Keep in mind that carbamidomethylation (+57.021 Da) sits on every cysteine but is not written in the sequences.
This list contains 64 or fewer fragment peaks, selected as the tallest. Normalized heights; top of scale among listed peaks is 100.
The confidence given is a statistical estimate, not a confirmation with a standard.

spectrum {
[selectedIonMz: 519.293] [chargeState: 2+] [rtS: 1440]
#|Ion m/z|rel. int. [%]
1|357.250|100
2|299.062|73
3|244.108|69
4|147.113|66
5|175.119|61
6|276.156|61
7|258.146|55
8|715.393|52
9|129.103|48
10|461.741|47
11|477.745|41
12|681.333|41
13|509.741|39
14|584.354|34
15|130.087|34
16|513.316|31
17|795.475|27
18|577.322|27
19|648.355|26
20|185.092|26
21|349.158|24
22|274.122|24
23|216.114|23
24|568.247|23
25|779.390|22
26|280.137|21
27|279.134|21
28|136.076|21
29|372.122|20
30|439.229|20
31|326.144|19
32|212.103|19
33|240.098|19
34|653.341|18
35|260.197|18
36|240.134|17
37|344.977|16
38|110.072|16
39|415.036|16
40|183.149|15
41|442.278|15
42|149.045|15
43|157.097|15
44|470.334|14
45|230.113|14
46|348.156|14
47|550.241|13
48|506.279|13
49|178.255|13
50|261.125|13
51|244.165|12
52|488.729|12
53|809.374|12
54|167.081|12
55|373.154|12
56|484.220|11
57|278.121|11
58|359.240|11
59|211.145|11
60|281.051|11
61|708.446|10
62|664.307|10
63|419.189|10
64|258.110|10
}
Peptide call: GGQSTHIPLK (confident, 99%)
Chemical formula: C45H76N14O14; Calculated mass: 1036.5665 Da; Matched intensity: 29%; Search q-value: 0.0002; Cleavage: one end was not made by the enzyme
Peak annotations:
110.072  H immonium
129.103  y1-H2O
130.087  y1-NH3
147.113  y1
260.197  y2
326.144  int. STH
357.250  y3
439.229  int. STHI
470.334  y4
550.241  b6-H2O
568.247  b6
653.341  a7
664.307  b7-NH3
681.333  b7
708.446  y6
795.475  y7

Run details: The sample derives from Moorella thermoacetica ATCC 39073. Sample details: strain: ATCC 39073. Digestion: trypsin. How were the spectra acquired? On Orbitrap Fusion Lumos, using HCD.